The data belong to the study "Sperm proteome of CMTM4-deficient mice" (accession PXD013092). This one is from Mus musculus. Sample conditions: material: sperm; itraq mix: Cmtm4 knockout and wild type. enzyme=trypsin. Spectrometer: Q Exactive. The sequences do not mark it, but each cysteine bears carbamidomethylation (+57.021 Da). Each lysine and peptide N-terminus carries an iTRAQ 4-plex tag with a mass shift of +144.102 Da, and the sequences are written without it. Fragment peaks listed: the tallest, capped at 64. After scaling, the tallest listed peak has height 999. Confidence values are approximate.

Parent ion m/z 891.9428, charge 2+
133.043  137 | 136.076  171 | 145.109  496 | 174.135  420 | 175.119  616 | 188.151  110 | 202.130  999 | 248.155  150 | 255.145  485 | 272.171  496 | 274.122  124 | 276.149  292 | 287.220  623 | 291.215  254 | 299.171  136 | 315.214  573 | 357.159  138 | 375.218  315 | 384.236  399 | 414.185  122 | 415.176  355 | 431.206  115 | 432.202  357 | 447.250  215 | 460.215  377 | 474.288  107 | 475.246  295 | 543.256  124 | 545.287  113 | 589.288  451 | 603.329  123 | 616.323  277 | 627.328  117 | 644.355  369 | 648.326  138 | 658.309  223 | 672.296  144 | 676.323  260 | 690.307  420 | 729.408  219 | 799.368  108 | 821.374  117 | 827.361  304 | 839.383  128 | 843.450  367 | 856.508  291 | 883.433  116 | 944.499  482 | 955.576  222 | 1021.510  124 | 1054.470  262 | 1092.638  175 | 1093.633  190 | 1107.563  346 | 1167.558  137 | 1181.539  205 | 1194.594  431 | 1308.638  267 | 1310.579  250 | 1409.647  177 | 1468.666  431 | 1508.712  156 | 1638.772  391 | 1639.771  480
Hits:
#1 GICNSYTNLAICPR	99%
PTMs: only the fixed ones
Formula: C72[13C]3H123N22[15N]O23S2
Calculated mass: 1781.8675 Da
Precursor mass error: +2.0 ppm
Matched intensity: 63%
Backbone bonds with an ion: 13 of 13
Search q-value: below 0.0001
Species: Mus musculus
Order taken from the database: none
Marked peaks:
Imm-C(cam)	133.043
Imm-Y	136.076
tag ion	145.109
a1	174.135
y1	175.119
b1	202.130
y2-17	255.145
y2	272.171
internal IC	274.122
a2	287.220
internal NLA	299.171
b2	315.214
y3-17	415.176
y3	432.202
a3	447.250
b3	475.246
y4	545.287
b4	589.288
y5	616.323
a5	648.326
b5-18	658.309
b5	676.323
y6	729.408
b6-18	821.374
b6	839.383
y7	843.450
p-17^2	883.433
y8	944.499
b8	1054.470
y9	1107.563
b9	1167.558
y10	1194.594
y11	1308.638
y12	1468.666